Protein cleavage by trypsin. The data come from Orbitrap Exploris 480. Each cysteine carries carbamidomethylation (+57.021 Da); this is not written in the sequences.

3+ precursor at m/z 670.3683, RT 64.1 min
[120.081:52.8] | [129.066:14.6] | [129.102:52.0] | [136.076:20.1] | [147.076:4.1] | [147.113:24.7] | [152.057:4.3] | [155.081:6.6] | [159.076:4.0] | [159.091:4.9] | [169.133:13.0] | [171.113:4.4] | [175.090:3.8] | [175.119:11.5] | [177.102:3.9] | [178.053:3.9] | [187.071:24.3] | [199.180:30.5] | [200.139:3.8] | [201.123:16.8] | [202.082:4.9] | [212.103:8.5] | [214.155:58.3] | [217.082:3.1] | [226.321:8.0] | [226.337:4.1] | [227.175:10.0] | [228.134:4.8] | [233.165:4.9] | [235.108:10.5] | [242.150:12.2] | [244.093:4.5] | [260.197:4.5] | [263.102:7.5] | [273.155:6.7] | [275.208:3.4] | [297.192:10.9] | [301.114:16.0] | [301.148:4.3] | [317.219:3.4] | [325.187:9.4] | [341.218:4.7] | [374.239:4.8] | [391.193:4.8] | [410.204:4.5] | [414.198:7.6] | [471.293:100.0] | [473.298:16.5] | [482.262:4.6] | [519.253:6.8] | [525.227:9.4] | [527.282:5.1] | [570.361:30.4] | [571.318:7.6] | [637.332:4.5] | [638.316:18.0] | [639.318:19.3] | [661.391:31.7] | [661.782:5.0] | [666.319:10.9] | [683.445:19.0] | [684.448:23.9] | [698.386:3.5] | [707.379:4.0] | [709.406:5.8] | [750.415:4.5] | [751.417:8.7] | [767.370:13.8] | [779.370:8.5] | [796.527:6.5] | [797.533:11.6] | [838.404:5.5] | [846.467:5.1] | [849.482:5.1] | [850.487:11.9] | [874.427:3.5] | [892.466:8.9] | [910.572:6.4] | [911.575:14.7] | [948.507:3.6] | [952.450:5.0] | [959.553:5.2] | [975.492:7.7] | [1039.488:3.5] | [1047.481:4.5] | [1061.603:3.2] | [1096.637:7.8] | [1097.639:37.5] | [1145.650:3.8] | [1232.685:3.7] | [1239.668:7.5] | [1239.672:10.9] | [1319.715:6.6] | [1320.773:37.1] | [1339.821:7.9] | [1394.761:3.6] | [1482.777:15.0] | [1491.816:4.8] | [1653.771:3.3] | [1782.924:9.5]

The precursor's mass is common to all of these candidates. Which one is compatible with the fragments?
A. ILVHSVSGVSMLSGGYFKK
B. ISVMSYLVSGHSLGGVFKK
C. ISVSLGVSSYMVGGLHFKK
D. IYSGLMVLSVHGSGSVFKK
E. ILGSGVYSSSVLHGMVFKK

E, which is ILGSGVYSSSVLHGMVFKK. Totals of matched b and y ions: 6 for A, 5 for B, 4 for C, 3 for D and 12 for E.

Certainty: secure
Labelled peaks:
- 147.113: y1
- 275.208: y2
- 709.406: y6
- 846.467: y7
- 959.553: y8
- 1145.650: y10
- 1232.685: y11
- 1319.715: y12
- 1482.777: y13
- 1782.924: y17
- 948.507: y18++
- 227.175: b2
- 129.102: y1-H2O
- 199.180: a2
- 120.081: imm(F)
- 136.076: imm(Y)
Probable second peptide in the scan: QIGENLIVPGGIK [z=2] - b2 242.150, y2 260.197, y3 317.219, y4 374.239, y5 471.293, y6 570.361, y7 683.445, y8 796.527, y9 910.572, y11 1096.637